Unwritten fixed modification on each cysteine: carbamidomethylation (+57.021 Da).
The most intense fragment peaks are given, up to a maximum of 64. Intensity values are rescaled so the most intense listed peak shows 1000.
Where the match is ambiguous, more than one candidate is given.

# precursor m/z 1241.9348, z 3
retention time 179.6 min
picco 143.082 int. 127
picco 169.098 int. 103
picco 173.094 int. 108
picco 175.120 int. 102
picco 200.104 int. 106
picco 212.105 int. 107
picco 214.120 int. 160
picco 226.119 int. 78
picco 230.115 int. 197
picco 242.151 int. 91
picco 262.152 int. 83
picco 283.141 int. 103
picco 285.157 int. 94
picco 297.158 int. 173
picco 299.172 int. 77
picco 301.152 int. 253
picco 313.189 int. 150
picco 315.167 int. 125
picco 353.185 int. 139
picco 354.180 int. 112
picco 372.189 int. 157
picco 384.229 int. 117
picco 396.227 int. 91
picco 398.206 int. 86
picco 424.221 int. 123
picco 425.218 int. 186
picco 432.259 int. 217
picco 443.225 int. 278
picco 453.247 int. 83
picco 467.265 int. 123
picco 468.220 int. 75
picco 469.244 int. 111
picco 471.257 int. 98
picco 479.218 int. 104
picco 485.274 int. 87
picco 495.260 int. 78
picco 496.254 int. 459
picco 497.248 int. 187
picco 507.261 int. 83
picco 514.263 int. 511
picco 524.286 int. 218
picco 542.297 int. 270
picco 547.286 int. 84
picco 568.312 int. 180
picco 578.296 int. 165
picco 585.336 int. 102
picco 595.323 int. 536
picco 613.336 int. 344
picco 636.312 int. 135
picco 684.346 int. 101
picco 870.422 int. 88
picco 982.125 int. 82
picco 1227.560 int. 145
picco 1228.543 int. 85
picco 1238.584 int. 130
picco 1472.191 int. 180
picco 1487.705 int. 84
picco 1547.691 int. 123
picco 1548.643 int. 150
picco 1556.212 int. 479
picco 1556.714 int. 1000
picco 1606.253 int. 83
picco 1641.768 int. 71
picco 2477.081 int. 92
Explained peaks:
175.12	y1 +R
262.15	y2 +S
432.26	y4 +AV
547.29	y5 +D
684.35	y6 +H
870.42	y7 +W
1227.56	y10 +NNE
1487.71	y12 +FI
1238.58	y20++
1472.19	y24++
1556.21	y26++ +PA
143.08	b2 +AA
214.12	b3 +A
315.17	b4 +T
443.23	b5 +Q
514.26	b6 +A
613.34	b7 +V
1547.69	y26-NH3++
297.16	b4-H2O
425.22	b5-H2O
496.25	b6-H2O
595.32	b7-H2O
585.34	a7
169.10	internal PA
173.09	internal AT
200.10	internal QA
212.11	internal PN
226.12	internal QP
230.12	internal TQ
242.15	internal QI
283.14	internal APN
299.17	internal QAV
301.15	internal ATQ
354.18	internal QQP
372.19	internal AATQ
396.23	internal QAVP
468.22	internal PNQQ
636.31	internal PAPNQQ
1556.71	y26++ isotope
Ranking:
#1 AAATQAVPAPNQQPEVFCN(+0.98)QIFINNEWHDAVSR, probability 55%
#2 AAATQAVPAPNQQPEVFCNQ(+0.98)IFINNEWHDAVSR, probability 35%
Too few site-determining ions to place the modification firmly.
From protein: Aldehyde dehydrogenase, mitochondrial (ALDH2, P05091) | Location: 19-51 | Organism: Homo sapiens | Measured neutral mass: 3722.783 Da

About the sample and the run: Origin (species): Homo sapiens. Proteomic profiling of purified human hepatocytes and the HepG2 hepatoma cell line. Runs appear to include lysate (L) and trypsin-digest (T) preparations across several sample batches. Fragmented by HCD.